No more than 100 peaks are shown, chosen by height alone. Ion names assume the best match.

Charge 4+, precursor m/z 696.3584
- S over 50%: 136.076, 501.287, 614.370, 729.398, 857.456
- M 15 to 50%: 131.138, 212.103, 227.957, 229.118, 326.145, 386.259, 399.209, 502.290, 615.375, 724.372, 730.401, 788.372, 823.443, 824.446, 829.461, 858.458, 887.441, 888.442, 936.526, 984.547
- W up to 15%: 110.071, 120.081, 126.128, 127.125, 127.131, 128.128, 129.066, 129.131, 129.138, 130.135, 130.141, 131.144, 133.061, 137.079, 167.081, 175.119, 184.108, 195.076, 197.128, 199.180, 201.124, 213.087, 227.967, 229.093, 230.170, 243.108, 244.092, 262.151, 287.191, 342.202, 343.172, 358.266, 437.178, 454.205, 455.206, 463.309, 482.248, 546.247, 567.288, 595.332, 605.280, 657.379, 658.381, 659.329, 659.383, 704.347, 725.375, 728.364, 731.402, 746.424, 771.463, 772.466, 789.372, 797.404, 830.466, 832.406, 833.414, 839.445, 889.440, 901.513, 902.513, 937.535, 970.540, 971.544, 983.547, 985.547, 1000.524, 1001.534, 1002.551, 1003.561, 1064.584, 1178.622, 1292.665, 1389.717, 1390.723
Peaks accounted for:
175.119,y1 +R
262.151,y2 +S
399.209,y3 +H
546.247,y4 +M(ox)
659.329,y5 +L
788.372,y6 +E
887.441,y7 +V
1000.524,y8 +L
287.191,b1 +(tmt)-G
386.259,b2 +V
501.287,b3 +D
614.370,b4 +L
729.398,b5 +D
857.456,b6 +Q
970.540,b7 +L
482.248,y4-64
595.332,y5-64
724.372,y6-64
823.443,y7-64
936.526,y8-64
1064.584,y9-64
1178.622,y10-64
1292.665,y11-64
1389.717,y12-64
839.445,b6-18
358.266,a2
829.461,a6
184.108,int. PN-28
201.124,int. DL-28
212.103,int. PN
229.093,int. NN
229.118,int. DL
243.108,int. NQ
244.092,int. DQ
326.145,int. PNN
342.202,int. LLD
454.205,int. PNNQ
567.288,int. PNNQL
110.071,imm H
230.170,whole tag
126.128,reporter ion
127.125,reporter ion
127.131,reporter ion
128.128,reporter ion
129.131,reporter ion
129.138,reporter ion
130.135,reporter ion
130.141,reporter ion
131.138,reporter ion
131.144,reporter ion
455.206,int. PNNQ iso1
502.290,b3 iso1
615.375,b4 iso1
725.375,y6-64 iso1
730.401,b5 iso1
731.402,b5 iso2
789.372,y6 iso1
824.446,y7-64 iso1
830.466,a6 iso1
858.458,b6 iso1
888.442,y7 iso1
889.440,y7 iso2
937.535,y8-64 iso1
971.544,b7 iso1
1001.534,y8 iso1
1390.723,y12-64 iso1
Rank 1: (tmt)-GVDLDQLLDMPNNQLVELM(ox)HSR, probability 0.99
Elemental formula: C115[13C]4H197N32[15N]O39S2; Mass error: +1.9 ppm

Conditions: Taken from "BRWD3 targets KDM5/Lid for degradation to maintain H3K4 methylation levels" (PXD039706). The sample is from Drosophila melanogaster. Sample conditions: material: embryos; time: 18-24 h after egg laying; extract: anti-HA immunoprecipitation; mixed conditions: BRWD3-HA IP and Oregon-R control IP, 3 replicates each. The proteins had been digested by trypsin. Setup: Orbitrap Fusion, HCD.